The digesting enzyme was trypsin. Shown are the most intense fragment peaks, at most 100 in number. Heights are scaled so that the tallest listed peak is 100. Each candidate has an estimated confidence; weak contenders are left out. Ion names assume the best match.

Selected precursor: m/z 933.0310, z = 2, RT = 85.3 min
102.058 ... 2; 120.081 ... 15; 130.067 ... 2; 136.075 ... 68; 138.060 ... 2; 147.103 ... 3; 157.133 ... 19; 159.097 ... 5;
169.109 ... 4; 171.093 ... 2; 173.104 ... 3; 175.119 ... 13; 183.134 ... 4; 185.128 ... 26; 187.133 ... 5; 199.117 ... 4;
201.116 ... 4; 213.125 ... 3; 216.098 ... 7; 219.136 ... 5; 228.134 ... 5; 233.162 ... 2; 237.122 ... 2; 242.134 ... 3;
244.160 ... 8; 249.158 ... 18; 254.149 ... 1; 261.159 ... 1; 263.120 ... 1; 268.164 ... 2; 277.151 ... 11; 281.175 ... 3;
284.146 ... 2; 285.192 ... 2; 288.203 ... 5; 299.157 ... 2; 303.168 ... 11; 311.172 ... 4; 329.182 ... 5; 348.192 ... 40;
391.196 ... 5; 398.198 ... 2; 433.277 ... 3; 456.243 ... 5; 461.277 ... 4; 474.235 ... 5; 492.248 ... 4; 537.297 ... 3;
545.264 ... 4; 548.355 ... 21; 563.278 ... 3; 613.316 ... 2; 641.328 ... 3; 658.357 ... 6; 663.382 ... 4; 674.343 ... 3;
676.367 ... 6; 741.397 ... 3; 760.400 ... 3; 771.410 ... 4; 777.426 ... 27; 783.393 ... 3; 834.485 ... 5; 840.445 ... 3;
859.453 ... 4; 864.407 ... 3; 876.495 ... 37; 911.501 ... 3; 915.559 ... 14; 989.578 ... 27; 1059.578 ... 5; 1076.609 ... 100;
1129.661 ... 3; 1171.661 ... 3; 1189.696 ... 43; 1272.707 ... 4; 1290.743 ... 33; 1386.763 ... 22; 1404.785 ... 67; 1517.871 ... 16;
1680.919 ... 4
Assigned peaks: 120.081: imm(F), 136.075: imm(Y), 157.133: a2, 175.119: y1, 185.128: b2, 216.098: internal NT, 228.134: internal IN, 261.159: internal FI, 288.203: y2, 311.172: internal INT-H2O, 329.182: internal INT, 348.192: b3, 391.196: internal YIN, 461.277: b4, 492.248: internal YINT, 548.355: y4, 658.357: b6-H2O, 663.382: y5, 676.367: b6, 760.400: y6-NH3, 777.426: y6, 859.453: b8-NH3, 1059.578: y9-NH3, 1076.609: y9, 1189.696: y10, 1290.743: y11, 1386.763: y12-H2O, 1404.785: y12, 1517.871: y13, 1680.919: y14
First choice: AIYINTLSLVNDFIIR, probability 0.99
Modified residues: none
Elemental formula: C87H141N21O24
Precursor mass error: +0.9 ppm
Intensity explained: 69%
Precursor neutral mass: 1864.047 Da
Order not fixed by the main ion series: A1-I2, S8-V10, F13-I14